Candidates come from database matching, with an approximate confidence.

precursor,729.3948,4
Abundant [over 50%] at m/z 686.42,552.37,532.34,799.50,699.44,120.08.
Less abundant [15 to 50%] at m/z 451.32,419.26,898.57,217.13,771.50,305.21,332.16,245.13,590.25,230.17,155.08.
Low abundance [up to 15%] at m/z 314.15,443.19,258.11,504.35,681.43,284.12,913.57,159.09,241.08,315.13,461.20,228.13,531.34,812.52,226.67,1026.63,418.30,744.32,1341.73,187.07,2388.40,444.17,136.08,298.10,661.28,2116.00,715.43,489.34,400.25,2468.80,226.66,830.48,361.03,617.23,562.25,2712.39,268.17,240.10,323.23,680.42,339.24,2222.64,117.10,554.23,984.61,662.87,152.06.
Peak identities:
F immonium 120.08
int(PG) 155.08
int(EG) 187.07
int(PF-CO) 217.13
int(VQ) 228.13
int(QE-H2O) 240.10
int(PF) 245.13
int(QE) 258.11
int(LPG) 268.17
int(GEP) 284.12
tag ion 305.21
int(PFS-H2O) 314.15
int(QEG) 315.13
int(PFS) 332.16
b1 419.26
int(QEGE) 444.17
y1 451.32
int(EPFS) 461.20
a2 504.35
b2 532.34
y2 552.37
int(PFSEE) 590.25
int(PFSEEA) 661.28
y3-H2O 681.43
b4 686.42
y3 699.44
a5 771.50
b5 799.50
y4 812.52
b6 898.57
y5 913.57
y6 984.61
b7 1026.63
b10 1341.73
Peptide call: [+304.2071]-NLPGLVQEGEPFSEEATLFTK[+304.2071]
Posterior probability: 99%
Mods: a TMTpro tag on the N-terminus and a TMTpro tag on K21
Intensity explained: 79%
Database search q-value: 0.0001
Protein's organism: Homo sapiens
Measured neutral mass: 2913.550 Da
Stretches of unproven order: P3-G4, E8-E10, P11-E15

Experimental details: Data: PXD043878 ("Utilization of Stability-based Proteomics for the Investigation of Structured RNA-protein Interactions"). The sample under study is from Homo sapiens. Sample details: strain: LNCaP; material: nuclear lysate. enzyme=trypsin. Spectra were recorded on Orbitrap Exploris 480 using HCD fragmentation.